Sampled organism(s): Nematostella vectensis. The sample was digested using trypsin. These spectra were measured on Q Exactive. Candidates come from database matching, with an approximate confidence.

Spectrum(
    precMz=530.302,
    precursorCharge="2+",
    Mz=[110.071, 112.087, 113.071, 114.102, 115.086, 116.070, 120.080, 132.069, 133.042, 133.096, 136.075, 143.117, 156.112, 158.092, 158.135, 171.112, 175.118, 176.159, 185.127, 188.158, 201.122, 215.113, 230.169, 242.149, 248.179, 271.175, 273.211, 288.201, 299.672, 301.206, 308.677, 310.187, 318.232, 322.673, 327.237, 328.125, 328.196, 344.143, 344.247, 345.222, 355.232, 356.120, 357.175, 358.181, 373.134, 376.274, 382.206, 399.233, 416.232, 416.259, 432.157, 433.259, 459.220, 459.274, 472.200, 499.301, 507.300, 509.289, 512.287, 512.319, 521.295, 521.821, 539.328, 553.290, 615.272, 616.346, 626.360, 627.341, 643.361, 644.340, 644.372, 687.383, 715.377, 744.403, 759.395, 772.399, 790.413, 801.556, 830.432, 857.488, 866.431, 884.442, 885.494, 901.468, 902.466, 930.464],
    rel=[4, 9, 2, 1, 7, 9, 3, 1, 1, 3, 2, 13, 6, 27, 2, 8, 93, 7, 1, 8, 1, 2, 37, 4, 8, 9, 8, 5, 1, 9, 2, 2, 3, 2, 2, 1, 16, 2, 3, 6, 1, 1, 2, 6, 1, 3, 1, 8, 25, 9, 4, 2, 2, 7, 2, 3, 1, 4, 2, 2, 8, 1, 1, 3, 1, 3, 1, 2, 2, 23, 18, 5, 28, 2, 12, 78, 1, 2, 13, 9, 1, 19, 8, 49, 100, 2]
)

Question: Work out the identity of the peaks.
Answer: 175.12 y1 | 772.40 b6 | 230.17 cleaved tag | 715.38 b5 | 158.09 y1-NH3 | 416.23 b2 | 644.34 b4 | 644.37 y6 | 328.20 y3-NH3 | 143.12 internal GI-CO | 759.40 y7 | 271.18 y2-NH3 | 416.26 y4 | 301.21 b1 | 112.09 immonium R-NH3 | 273.21 a1 | 399.23 y4-NH3 | 521.30 precursor-H2O++ | 171.11 internal GI | 345.22 y3 | 288.20 y2 | 687.38 a5 | 242.15 internal IAG | 616.35 a4 | 744.40 a6 | 357.18 internal DIAG | 627.34 y6-NH3 | 512.32 y5-NH3 | 344.14 internal DDI | 626.36 y6-H2O | 185.13 internal IA | 355.23 internal IAGI

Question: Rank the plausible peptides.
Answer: [TMT6plex]-ADDIAGIR
Chance of being right: 99%

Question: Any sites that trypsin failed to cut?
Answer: It has none.

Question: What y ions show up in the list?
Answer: y1, y2, y3, y4, y6 and y7.